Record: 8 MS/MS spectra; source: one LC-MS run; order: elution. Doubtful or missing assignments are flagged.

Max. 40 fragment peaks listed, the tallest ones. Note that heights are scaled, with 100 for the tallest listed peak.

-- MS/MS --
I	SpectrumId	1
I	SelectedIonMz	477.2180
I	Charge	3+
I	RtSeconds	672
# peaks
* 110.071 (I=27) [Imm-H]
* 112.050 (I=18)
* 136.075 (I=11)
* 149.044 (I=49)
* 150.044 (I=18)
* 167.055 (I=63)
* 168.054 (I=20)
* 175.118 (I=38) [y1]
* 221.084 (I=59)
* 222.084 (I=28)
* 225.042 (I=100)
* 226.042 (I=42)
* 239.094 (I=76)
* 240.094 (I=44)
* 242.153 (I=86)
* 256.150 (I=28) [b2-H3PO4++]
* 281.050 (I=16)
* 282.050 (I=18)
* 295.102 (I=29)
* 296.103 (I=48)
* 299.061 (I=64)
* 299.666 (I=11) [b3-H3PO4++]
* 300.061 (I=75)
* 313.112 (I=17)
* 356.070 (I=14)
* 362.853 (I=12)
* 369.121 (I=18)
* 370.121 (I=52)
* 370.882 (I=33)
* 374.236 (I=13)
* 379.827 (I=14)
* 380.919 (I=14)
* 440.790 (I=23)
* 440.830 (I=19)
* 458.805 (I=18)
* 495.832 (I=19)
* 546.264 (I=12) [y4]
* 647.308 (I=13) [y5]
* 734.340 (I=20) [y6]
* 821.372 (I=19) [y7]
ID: (+304.21)-S(+79.97)HSSTQENR [90%]
Mods: a TMTpro tag on the N-terminus and phosphorylation on S1; Formula: C47[13C]7H90N17[15N]2O24P; Protein's organism: Mus musculus; Order not shown by the fragments: S1-H2, Q6-N8

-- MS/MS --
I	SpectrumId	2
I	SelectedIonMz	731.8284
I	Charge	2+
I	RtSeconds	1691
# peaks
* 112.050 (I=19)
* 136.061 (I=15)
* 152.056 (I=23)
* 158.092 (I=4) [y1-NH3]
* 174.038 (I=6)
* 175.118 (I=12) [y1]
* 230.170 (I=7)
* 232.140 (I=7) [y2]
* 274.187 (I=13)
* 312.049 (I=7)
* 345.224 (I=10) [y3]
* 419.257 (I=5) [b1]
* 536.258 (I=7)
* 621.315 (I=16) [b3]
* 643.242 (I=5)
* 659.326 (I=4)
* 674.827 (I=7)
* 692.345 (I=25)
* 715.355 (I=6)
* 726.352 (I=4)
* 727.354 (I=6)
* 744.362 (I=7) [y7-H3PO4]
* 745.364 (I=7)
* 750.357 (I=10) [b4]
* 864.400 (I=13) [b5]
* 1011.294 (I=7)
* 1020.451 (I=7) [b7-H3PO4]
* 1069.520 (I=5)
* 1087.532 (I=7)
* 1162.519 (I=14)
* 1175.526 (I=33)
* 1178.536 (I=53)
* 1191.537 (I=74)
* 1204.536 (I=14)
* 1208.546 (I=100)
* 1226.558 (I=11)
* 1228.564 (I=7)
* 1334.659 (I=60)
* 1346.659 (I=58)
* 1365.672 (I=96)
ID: (+304.21)-NSDENSS(+79.97)IGR [65%] / (+304.21)-NSDENS(+79.97)SIGR [25%]
Protein's organism: Mus musculus

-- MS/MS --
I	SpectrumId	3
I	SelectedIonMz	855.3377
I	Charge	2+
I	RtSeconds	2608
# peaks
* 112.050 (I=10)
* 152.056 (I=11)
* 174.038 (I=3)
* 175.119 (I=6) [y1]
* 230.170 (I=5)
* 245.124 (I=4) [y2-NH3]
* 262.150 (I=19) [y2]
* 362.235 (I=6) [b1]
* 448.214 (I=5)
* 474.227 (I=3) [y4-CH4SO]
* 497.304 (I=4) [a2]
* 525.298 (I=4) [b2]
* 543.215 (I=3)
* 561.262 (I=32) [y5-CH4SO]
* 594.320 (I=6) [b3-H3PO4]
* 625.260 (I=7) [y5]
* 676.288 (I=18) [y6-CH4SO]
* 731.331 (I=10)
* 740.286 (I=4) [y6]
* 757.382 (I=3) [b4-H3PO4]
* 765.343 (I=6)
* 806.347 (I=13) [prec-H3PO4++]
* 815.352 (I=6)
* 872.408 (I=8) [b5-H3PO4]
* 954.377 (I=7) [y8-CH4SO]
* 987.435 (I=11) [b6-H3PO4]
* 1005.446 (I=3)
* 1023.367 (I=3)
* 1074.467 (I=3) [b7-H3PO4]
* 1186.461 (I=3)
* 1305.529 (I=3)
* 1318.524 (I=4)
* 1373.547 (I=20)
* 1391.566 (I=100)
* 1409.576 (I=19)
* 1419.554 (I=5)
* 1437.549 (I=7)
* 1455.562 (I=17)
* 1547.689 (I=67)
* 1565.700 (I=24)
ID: (+304.21)-GYS(+79.97)YDDSM(+15.99)ESR [99%]
Mods: a TMTpro tag on the N-terminus, phosphorylation on S3 and oxidation on M8; Formula: C61[13C]7H102N15[15N]2O30PS; Order not shown by the fragments: S3-D5, S7-E9

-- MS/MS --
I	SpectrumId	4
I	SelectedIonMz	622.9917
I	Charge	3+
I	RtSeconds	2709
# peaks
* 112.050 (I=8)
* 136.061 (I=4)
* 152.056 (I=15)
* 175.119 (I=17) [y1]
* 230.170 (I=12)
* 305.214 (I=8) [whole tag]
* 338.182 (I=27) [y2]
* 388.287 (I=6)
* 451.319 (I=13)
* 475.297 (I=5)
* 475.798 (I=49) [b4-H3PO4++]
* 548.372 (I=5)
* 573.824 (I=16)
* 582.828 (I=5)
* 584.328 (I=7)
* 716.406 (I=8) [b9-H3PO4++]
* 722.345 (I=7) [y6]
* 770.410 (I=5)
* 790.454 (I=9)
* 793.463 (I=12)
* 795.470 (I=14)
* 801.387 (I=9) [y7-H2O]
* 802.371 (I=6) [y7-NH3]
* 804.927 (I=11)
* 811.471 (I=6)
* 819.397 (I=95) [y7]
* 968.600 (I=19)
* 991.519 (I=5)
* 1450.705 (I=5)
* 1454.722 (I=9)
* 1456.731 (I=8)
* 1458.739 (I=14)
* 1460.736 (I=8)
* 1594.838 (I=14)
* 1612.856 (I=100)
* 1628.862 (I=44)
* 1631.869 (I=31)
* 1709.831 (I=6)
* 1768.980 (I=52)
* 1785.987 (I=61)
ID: (+304.21)-SK(+304.21)GS(+79.97)PPGTEYR [80%] / (+304.21)-S(+79.97)K(+304.21)GSPPGTEYR [10%]
Protein's organism: Mus musculus

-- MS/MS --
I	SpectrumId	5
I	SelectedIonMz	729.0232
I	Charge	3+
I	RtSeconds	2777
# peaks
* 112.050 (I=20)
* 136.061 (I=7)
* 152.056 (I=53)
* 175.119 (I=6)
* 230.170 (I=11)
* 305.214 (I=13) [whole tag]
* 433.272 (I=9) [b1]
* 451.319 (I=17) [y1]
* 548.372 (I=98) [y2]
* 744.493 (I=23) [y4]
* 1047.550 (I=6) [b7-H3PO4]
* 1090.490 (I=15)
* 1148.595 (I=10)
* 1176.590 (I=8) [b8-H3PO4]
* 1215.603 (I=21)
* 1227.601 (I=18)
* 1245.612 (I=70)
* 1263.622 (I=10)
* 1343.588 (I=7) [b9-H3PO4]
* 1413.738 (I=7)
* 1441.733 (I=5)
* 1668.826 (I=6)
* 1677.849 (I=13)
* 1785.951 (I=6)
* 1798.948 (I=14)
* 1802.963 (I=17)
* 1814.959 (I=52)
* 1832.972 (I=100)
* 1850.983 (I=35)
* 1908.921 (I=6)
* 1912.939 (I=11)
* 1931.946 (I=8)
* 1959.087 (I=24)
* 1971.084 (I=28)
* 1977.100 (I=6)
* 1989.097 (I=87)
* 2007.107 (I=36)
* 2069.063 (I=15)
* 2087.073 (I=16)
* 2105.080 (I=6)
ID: (+304.21)-QQS(+79.97)SSSRES(+79.97)PVPK(+304.21) [50%] / (+304.21)-QQSS(+79.97)SSRES(+79.97)PVPK(+304.21) [20%] / (+304.21)-QQSSS(+79.97)SRES(+79.97)PVPK(+304.21) [15%] / (+304.21)-QQSSSS(+79.97)RES(+79.97)PVPK(+304.21) [10%]
Protein's organism: Mus musculus

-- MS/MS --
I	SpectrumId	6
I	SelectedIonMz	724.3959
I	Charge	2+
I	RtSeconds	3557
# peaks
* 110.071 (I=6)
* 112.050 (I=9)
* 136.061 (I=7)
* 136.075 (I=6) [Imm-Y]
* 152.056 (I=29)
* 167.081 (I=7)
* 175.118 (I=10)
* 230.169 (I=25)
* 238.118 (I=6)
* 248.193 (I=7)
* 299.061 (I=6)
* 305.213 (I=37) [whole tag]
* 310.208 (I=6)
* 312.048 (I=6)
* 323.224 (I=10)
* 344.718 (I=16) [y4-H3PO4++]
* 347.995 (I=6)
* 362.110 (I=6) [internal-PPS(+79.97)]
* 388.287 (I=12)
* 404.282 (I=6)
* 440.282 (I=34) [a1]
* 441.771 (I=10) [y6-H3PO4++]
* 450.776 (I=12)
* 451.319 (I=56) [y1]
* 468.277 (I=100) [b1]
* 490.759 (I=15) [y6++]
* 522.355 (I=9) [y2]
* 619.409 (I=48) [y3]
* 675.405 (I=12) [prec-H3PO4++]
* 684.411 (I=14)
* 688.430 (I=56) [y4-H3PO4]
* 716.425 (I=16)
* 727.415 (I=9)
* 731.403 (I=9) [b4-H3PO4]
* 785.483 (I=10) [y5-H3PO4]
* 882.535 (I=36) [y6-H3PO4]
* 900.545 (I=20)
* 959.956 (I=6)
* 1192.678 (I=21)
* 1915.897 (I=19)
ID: (+304.21)-YPPS(+79.97)PAK(+304.21) [99%]
Mods: a TMTpro tag on the N-terminus, phosphorylation on S4 and a TMTpro tag on K7; Formula: C52[13C]14H105N10[15N]4O19P; Protein's organism: Mus musculus; Order not shown by the fragments: P2-S4

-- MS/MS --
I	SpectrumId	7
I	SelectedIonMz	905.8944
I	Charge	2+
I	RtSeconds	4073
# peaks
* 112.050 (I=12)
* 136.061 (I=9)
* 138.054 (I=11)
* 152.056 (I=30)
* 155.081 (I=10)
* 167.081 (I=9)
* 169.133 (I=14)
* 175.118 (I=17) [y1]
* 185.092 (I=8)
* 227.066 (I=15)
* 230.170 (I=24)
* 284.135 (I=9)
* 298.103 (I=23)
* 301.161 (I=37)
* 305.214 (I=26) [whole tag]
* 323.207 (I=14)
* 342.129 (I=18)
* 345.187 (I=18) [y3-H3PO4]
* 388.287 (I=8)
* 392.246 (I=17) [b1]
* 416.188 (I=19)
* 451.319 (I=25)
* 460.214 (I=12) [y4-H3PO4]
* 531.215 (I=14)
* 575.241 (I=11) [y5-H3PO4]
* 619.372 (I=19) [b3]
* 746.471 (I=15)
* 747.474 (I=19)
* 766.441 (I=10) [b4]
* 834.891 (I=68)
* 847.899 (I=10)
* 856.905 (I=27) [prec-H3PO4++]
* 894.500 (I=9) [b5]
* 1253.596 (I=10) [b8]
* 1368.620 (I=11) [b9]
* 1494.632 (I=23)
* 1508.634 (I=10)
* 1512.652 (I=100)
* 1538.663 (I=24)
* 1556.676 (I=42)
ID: (+304.21)-SLNFQEDDDTS(+79.97)R [75%] / (+304.21)-SLNFQEDDDT(+79.97)SR [20%]
Protein's organism: Mus musculus

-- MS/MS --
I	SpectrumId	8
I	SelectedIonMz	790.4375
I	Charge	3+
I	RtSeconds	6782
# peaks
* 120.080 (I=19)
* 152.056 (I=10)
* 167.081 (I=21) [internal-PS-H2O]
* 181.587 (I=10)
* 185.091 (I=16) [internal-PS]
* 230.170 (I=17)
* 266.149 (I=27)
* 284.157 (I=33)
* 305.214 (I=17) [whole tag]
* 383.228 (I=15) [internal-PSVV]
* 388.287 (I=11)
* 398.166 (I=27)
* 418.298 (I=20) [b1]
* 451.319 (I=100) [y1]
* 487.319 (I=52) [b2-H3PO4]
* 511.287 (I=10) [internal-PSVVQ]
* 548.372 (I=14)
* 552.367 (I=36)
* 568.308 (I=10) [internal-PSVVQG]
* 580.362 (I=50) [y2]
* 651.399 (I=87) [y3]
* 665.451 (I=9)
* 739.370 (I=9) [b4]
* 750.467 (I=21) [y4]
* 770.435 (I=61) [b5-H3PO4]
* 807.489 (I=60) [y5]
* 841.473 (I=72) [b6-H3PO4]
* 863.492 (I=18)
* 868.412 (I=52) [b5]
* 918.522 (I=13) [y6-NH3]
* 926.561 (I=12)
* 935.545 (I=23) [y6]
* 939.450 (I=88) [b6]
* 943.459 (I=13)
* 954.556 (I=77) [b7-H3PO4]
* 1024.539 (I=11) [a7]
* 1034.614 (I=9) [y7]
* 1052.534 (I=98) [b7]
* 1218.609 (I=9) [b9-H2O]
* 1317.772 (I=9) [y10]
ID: (+304.21)-LS(+79.97)PGEALPSVVQGVAEK(+304.21) [99%]
Mods: a TMTpro tag on the N-terminus, phosphorylation on S2 and a TMTpro tag on K17; Formula: C90[13C]14H176N21[15N]4O34P; Protein's organism: Mus musculus; Order not shown by the fragments: S2-G4, P8-V10

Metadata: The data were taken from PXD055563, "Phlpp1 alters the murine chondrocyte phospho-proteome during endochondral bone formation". organism=Mus musculus. Sample conditions: material: chondrocytes; extract: phosphopeptide enriched (Fe-NTA); fraction: 01. Digestion was done with trypsin. Data were collected on Orbitrap Fusion Lumos.